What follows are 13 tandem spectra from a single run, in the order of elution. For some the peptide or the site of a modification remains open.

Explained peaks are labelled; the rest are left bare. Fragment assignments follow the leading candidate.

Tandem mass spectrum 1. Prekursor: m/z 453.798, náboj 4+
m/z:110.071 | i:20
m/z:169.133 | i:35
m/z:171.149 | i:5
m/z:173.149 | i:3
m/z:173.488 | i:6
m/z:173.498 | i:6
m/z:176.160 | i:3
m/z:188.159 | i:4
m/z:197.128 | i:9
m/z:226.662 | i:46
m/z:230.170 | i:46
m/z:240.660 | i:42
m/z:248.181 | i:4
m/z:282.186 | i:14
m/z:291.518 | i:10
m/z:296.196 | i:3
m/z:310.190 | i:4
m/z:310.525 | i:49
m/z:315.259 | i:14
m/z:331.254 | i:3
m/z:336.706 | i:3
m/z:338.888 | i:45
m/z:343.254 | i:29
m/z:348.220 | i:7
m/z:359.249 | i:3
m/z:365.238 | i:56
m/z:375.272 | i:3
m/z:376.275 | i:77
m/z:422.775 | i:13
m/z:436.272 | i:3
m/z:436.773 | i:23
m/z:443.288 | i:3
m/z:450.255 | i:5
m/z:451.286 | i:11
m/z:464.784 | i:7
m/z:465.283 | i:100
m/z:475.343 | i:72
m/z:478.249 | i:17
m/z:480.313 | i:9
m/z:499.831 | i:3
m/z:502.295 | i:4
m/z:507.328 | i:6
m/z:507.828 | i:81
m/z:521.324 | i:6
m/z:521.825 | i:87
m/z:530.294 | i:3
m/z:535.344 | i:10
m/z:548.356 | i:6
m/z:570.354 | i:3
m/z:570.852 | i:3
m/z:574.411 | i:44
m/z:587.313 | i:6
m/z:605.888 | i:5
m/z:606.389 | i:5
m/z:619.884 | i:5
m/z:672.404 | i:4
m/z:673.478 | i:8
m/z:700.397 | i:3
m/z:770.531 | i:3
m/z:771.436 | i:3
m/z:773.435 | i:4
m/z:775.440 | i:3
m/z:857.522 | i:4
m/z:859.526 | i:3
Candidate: no reliable match

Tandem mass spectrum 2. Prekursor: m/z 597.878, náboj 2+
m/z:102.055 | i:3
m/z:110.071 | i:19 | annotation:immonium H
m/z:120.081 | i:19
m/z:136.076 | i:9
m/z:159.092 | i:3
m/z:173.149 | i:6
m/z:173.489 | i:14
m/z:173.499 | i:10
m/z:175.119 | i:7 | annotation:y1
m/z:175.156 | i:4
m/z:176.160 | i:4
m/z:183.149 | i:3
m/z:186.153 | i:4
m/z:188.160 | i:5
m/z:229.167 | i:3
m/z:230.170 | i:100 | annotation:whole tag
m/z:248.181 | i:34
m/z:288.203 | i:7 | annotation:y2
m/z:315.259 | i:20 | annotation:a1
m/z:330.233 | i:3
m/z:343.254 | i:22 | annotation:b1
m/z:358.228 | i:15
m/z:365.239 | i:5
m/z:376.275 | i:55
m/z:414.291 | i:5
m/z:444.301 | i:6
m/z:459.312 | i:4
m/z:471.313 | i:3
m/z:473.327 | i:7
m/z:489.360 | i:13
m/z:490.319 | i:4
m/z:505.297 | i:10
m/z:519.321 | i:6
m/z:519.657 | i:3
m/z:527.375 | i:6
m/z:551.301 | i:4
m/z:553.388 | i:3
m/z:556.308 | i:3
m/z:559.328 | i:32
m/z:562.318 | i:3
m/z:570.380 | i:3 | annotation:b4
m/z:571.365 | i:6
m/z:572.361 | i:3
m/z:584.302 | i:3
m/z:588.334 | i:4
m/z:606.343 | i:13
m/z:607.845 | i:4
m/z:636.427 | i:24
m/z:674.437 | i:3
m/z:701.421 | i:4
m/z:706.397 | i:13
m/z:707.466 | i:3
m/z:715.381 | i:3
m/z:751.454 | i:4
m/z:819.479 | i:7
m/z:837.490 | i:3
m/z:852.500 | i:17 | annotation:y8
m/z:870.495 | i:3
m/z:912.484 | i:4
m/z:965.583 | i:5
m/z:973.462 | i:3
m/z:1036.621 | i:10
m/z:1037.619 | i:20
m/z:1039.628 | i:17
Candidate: [TMT6plex]-LGGLLSHLR
Confidence: weak, 40%
Next best: [TMT6plex]-LLAVSHGLR (very weak, 5%); something unlisted (weak, 55%)
More than one peptide fits the precursor and some of the fragments.

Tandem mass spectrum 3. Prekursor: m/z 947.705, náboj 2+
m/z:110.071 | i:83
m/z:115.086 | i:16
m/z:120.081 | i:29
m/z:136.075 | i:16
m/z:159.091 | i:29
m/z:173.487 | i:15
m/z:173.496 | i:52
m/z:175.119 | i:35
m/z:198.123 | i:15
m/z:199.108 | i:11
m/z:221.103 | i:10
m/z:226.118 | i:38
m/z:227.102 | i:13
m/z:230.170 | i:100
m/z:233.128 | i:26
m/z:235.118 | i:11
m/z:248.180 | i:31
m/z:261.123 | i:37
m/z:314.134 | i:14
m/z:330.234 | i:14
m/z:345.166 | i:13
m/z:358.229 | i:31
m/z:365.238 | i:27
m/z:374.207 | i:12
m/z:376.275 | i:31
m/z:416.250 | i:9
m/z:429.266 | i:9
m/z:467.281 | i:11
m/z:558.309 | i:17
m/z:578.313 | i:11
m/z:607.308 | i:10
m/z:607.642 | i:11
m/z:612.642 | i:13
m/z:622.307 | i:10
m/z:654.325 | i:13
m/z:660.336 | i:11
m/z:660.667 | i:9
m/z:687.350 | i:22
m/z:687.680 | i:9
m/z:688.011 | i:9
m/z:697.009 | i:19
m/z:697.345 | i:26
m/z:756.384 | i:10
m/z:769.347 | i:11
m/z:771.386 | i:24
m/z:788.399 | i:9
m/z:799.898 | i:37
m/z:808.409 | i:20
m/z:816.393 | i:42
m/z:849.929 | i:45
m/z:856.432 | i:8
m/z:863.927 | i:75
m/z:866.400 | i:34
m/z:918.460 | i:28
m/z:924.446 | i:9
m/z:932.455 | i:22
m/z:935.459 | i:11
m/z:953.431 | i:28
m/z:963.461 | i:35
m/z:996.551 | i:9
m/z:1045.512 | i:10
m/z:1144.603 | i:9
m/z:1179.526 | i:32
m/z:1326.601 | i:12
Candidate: unidentified

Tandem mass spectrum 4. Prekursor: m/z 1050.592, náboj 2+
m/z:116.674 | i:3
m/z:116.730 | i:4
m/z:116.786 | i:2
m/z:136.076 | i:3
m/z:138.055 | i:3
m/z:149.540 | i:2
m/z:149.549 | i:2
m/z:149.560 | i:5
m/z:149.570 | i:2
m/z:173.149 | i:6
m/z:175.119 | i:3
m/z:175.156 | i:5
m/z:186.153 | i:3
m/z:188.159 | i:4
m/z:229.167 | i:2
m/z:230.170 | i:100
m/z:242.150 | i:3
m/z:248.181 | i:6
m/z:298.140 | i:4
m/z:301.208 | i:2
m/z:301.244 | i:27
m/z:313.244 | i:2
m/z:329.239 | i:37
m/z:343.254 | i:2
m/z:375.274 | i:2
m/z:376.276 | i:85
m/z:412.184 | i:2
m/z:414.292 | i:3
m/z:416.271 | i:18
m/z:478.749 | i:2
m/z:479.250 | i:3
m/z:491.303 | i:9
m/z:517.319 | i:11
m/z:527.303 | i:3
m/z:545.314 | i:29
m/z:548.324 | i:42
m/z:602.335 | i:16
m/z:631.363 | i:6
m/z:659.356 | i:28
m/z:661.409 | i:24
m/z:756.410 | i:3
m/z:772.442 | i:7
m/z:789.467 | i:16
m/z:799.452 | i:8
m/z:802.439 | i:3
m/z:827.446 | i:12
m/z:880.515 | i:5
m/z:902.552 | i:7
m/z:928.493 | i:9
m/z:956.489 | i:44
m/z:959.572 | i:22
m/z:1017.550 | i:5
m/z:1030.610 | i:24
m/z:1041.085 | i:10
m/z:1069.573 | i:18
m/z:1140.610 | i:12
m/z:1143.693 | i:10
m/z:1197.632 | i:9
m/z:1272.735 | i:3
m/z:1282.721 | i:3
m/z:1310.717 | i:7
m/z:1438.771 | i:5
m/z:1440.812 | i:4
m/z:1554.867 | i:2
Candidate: unidentified
Part of the spectrum fits: [TMT6plex]-VSEGGPAEIAGLQIGDK[TMT6plex]/2 at m/z 1050.09, with y1 376.276 | b2 416.271 | y2 491.303 | b3 545.314 | y3 548.324 | b4 602.335 | b5 659.356 | y4 661.409 | b6 756.410 | y5 789.467 | b7 827.446 | y6 902.552 | b8 956.489 | y7 959.572 | y8 1030.610 | b9 1069.573 | b10 1140.610 | y9 1143.693 | b11 1197.632 | y10 1272.735 | b12 1310.717 | b13 1438.771 | y14 1554.867

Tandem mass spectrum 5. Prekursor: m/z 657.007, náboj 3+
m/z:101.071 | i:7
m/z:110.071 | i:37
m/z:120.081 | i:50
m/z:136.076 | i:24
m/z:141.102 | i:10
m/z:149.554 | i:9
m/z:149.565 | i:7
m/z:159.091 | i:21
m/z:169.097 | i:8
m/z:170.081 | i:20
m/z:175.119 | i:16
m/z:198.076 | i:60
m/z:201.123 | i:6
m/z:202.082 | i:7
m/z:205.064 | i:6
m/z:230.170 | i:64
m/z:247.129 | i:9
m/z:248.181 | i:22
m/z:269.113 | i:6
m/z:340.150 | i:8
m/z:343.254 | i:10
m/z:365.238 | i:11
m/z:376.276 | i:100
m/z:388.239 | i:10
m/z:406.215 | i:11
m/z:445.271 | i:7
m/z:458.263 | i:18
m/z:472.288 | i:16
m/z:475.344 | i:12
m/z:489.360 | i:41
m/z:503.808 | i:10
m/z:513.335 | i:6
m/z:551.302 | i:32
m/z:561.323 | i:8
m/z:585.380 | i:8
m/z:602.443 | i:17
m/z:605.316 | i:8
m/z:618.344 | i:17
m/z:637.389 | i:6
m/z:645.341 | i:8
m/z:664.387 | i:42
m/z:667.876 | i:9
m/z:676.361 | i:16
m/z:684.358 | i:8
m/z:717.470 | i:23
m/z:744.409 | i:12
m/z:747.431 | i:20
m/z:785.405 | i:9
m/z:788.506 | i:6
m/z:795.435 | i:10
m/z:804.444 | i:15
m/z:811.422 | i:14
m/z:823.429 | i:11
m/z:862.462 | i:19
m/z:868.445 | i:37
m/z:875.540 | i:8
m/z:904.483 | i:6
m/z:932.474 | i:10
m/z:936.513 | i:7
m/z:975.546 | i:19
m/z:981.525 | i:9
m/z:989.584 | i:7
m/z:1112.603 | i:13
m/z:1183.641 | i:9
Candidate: not identified

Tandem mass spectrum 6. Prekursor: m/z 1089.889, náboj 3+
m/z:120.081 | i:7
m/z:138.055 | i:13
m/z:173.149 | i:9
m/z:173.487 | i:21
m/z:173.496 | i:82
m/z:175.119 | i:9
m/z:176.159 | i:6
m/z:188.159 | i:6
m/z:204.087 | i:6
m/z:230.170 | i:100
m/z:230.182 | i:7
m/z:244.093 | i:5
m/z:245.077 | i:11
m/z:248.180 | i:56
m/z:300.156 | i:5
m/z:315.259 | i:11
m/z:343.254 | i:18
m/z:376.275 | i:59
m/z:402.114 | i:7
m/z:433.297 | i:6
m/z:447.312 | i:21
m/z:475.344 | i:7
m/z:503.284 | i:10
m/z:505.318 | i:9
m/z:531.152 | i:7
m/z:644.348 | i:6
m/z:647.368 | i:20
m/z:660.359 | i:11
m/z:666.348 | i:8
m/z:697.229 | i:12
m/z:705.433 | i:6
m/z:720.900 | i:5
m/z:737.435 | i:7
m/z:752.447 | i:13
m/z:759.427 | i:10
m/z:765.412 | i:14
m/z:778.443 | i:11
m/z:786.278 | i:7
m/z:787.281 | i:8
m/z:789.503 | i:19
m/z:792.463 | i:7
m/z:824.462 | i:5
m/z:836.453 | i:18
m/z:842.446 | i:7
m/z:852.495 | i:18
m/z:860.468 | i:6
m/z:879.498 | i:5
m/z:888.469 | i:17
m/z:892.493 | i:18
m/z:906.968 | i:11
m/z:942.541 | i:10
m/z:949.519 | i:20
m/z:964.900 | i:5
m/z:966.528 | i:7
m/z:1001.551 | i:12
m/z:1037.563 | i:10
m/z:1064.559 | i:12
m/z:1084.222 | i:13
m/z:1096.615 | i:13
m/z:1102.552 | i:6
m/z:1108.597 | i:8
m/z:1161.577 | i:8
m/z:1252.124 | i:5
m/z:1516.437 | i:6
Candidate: not identified

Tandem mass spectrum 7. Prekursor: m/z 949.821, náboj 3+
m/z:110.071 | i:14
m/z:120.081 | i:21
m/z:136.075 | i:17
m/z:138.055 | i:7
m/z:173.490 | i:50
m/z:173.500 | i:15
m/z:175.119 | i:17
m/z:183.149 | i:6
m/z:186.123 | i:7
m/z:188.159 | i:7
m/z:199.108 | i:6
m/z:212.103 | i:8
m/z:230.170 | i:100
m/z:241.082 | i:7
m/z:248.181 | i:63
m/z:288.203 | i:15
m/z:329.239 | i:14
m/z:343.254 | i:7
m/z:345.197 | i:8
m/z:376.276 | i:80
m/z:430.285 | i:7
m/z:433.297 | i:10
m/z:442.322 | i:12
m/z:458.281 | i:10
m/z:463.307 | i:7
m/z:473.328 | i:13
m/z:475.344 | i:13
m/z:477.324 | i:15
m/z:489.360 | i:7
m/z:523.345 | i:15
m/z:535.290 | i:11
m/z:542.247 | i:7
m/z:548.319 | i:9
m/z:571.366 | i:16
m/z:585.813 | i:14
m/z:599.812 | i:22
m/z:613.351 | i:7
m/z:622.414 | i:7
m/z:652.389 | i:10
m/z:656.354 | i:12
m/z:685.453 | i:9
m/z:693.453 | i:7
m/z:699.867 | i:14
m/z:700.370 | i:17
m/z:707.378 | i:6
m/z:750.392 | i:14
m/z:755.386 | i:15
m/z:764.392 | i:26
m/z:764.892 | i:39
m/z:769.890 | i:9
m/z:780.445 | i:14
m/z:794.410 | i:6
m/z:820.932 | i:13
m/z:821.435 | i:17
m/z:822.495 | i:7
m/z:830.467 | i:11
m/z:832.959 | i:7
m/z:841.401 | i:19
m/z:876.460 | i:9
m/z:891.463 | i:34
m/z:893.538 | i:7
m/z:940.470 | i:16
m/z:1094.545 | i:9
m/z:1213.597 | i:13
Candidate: unassigned

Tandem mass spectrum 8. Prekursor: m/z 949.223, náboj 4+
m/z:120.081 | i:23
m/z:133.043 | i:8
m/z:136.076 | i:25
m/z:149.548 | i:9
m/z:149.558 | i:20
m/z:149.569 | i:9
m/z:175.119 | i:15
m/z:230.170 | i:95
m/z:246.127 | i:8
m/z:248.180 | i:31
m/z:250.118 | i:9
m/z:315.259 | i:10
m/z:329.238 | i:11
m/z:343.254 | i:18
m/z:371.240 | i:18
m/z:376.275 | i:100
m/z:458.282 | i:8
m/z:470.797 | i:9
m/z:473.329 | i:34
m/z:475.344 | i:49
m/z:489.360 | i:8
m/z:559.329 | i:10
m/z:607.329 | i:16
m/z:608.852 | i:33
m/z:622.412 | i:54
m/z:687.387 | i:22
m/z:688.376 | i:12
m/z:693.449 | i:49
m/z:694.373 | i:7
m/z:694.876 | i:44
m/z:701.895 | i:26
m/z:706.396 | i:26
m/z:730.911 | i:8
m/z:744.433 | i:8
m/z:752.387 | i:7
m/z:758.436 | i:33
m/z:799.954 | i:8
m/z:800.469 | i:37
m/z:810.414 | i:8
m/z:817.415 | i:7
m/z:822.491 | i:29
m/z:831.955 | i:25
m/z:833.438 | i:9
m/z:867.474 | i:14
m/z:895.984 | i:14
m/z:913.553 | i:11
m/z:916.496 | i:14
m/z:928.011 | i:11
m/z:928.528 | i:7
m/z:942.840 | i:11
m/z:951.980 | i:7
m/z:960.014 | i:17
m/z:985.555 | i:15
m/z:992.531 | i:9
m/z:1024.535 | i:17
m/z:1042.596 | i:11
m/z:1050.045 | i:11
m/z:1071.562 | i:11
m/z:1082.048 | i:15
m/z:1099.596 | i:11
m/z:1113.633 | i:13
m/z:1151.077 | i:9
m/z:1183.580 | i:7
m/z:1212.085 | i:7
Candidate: none found

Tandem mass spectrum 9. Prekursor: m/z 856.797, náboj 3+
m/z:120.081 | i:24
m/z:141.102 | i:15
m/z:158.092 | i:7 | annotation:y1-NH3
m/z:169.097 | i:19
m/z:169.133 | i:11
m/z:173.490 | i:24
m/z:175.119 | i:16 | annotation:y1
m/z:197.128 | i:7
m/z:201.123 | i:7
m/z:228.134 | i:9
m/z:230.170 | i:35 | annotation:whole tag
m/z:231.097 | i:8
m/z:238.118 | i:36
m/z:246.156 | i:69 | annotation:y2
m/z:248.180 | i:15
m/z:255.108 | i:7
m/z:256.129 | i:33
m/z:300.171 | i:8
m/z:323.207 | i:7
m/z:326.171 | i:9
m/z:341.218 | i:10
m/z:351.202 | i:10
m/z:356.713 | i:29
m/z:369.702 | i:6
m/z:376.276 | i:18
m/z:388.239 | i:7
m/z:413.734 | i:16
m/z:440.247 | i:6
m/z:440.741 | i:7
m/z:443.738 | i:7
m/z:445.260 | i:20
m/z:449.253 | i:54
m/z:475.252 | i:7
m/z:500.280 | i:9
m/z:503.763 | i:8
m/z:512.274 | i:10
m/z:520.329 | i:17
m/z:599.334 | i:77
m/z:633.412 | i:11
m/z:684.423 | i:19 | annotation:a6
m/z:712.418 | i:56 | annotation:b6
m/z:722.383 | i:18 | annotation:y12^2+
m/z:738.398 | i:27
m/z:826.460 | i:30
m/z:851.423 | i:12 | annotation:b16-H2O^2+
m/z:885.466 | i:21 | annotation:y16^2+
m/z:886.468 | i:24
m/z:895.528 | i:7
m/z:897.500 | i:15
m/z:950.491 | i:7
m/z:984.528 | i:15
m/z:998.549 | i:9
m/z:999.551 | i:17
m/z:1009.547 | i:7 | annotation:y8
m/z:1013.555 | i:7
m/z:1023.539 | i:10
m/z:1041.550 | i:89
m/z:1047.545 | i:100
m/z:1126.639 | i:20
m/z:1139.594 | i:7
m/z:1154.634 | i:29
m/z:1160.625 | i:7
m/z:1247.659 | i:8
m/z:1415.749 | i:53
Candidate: [TMT6plex]-SLPGAGSSAAPLPHSC[Carbamidomethyl]PPPRRAR
Confidence: strong, 90%
Monoisotopic mass: 2567.3706 Da
Probable second peptide in the scan: [TMT6plex]-ASGPGLNASGIPASLPVEFTIDAR/3 at m/z 857.13, with b2 388.239 | b3 445.260 | b5 599.334 | b7 826.460 | b8 897.500 | y8 950.491 | b9 984.528 | b10 1041.550 | y9 1047.545 | b11 1154.634 | y10 1160.625 | y11 1247.659 | y13 1415.749

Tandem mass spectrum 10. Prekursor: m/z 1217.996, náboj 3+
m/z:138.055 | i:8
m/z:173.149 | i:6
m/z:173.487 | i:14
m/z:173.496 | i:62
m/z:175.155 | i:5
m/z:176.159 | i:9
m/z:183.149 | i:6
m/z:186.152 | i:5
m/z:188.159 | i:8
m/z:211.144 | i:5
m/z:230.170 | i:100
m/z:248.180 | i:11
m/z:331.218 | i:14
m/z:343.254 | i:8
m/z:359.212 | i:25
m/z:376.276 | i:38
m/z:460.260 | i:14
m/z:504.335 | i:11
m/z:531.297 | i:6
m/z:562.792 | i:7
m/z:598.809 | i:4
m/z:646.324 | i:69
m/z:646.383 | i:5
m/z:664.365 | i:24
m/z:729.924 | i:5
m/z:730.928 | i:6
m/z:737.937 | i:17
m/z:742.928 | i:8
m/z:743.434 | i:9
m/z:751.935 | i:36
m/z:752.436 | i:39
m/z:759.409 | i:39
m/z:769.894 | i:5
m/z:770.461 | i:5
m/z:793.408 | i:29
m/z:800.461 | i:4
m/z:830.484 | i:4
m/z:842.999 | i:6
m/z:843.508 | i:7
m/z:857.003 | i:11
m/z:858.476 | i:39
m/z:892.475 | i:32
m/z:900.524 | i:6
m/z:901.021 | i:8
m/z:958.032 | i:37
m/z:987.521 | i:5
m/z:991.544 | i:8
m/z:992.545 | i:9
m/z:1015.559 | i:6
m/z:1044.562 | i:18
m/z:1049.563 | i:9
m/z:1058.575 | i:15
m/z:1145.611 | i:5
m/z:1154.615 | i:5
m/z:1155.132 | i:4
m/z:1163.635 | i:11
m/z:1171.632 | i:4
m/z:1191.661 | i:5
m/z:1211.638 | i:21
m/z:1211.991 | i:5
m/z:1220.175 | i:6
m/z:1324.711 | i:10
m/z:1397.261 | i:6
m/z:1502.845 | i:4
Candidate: none found
Part of the spectrum fits: [TMT6plex]-ETADLVWTK[TMT6plex]PLSDGGSPILGYVVEC[Carbamidomethyl]QK[TMT6plex]/3 at m/z 1217.33, with y1 376.276 | b2 460.260 | y2 504.335 | b3 531.297 | b4 646.324 | y3 664.365 | b5 759.409 | y4 793.408 | b6 858.476 | y5 892.475 | y6 991.544 | b7 1044.562 | b8 1145.611 | y7 1154.615 | y9 1324.711

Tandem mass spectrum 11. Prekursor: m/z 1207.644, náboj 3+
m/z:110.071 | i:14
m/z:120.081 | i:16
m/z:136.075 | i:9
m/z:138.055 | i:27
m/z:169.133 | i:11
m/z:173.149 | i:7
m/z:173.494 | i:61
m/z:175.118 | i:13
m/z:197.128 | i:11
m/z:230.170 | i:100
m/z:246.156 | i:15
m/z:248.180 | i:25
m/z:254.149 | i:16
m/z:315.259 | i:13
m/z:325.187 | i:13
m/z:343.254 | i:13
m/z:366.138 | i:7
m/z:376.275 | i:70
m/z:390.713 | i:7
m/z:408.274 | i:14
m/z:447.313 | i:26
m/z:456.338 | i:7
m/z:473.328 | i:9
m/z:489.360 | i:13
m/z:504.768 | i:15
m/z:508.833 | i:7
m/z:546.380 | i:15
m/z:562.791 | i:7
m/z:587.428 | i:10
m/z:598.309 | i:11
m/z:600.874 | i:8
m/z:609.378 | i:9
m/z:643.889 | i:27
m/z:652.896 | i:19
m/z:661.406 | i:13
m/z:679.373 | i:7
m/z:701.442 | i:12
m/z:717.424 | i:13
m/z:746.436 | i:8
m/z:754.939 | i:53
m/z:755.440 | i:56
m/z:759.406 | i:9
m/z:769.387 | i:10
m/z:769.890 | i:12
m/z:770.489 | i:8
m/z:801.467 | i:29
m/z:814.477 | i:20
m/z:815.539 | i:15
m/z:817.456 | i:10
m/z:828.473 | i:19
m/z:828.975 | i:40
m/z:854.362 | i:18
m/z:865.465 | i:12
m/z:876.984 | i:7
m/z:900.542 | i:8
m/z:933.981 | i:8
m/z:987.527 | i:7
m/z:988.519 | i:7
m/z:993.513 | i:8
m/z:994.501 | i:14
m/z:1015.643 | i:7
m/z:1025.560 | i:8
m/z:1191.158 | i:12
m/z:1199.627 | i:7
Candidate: no confident match

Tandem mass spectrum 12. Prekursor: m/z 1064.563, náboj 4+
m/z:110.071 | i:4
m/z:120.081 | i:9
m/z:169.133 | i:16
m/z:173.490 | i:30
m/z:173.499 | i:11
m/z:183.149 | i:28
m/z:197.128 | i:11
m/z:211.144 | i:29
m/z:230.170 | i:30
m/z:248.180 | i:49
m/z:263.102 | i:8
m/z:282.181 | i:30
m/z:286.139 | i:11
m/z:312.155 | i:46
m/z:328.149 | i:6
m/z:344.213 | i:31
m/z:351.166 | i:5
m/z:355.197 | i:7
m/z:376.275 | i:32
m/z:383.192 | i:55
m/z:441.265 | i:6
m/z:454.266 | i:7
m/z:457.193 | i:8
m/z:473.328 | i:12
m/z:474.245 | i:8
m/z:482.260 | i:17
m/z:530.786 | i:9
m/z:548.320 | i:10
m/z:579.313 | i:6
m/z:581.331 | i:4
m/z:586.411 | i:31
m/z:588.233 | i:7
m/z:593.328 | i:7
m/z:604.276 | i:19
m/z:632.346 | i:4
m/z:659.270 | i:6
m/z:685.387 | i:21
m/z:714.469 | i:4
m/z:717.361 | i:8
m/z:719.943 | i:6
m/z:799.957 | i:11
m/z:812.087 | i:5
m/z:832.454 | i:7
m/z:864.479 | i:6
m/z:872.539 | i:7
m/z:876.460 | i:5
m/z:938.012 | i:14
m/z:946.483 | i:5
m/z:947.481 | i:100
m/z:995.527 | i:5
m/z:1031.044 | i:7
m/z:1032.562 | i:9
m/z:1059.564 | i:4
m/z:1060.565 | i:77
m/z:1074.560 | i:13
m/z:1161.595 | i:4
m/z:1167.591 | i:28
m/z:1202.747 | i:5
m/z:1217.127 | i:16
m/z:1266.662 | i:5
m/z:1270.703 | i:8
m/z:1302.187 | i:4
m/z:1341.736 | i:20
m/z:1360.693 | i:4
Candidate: no peptide assigned

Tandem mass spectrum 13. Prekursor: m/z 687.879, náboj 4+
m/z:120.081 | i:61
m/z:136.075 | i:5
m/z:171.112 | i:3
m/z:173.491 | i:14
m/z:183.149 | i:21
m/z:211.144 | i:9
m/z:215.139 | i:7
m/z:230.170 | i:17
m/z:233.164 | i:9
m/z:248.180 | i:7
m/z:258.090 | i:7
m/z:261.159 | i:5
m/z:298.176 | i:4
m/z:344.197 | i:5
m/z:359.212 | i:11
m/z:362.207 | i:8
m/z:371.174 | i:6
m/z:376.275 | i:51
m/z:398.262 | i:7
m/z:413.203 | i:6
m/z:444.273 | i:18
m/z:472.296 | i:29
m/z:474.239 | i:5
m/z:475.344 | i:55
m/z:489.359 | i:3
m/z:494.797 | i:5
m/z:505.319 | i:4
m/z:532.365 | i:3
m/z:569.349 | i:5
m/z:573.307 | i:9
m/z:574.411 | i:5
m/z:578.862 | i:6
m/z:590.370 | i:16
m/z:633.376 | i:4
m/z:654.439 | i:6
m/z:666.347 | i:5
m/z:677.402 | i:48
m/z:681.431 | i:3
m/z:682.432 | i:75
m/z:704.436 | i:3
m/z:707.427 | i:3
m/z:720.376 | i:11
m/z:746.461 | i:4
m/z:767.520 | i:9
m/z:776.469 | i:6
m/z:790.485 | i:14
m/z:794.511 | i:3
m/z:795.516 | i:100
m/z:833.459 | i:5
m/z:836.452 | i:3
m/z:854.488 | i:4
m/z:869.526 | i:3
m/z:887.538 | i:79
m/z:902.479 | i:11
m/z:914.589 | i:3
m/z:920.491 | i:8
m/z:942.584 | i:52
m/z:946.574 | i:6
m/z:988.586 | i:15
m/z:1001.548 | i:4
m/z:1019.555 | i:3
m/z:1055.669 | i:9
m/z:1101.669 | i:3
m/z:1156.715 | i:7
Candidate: no confident match

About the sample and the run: The sample analysed here came from Sus scrofa domesticus. Enzyme: trypsin. These are HCD spectra acquired on Orbitrap Fusion.